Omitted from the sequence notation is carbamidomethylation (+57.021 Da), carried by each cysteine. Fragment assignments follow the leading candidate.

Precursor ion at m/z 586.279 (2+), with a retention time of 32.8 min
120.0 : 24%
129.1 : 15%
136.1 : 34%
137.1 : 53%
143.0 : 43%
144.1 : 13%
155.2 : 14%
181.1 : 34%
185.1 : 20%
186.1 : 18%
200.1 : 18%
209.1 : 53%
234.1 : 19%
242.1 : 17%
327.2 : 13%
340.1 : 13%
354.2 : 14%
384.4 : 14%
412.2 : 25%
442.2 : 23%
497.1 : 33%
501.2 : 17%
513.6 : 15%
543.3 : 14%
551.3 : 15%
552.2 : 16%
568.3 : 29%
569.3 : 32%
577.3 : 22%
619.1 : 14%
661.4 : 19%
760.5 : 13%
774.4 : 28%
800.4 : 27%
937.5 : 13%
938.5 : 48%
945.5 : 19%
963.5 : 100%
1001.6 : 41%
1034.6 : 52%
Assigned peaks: 185.1 [y1 +R[+10.0083]], 412.2 [y3 +IN], 800.4 [y6 +SWD], 963.5 [y7 +Y], 1034.6 [y8 +A], 209.1 [b2 +HA], 945.5 [y7-H2O], 354.2 [b3-H2O], 181.1 [a2], 577.3 [prec-H2O^2], 136.1 [imm Y]
Match: HAYSWDINR[+10.0083] 0.99
Modifications: a heavy SILAC label on R9; Theoretical neutral mass: 1170.5446 Da; Matched intensity: 38%; Backbone bonds with an ion: 5 of 8; Observed mass: 1170.543 Da; Order not fixed by the main ion series: S4-D6, I7-N8

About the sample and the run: In terms of species, the sample is from Homo sapiens. The sample: strain: HEK293 Flp-In T-REx; material: whole cell lysate; medium: SILAC DMEM high glucose with 10% dialyzed FBS; time: 72 h after siRNA transfection; silac mix: TRABD siRNA versus non-targeting siRNA. Proteins were proteolysed with trypsin. Which instrument and fragmentation? Orbitrap Ascend and HCD. Fragments were measured at unit resolution, so match them within 0.5 m/z.